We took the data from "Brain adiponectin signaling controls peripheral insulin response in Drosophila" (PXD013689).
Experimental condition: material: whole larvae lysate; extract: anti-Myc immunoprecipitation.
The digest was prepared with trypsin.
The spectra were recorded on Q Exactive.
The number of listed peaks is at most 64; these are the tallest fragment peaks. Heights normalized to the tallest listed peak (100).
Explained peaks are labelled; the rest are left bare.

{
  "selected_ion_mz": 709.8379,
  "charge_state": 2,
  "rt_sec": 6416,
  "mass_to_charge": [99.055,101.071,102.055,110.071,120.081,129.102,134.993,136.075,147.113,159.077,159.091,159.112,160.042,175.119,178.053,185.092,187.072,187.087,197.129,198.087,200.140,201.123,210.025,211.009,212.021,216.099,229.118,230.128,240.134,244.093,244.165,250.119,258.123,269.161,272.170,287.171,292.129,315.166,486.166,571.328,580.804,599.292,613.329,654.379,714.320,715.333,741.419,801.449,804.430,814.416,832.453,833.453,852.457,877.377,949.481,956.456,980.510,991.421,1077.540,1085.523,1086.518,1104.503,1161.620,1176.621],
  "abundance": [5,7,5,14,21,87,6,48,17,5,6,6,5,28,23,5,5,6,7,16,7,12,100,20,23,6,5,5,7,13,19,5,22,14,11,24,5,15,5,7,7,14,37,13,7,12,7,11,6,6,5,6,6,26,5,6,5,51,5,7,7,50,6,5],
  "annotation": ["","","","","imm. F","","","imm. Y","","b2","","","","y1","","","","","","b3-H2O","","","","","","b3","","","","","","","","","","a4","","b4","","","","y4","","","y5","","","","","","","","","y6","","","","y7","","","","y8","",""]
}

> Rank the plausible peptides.
GTGVINYDNFYR
Assignment confidence: 99%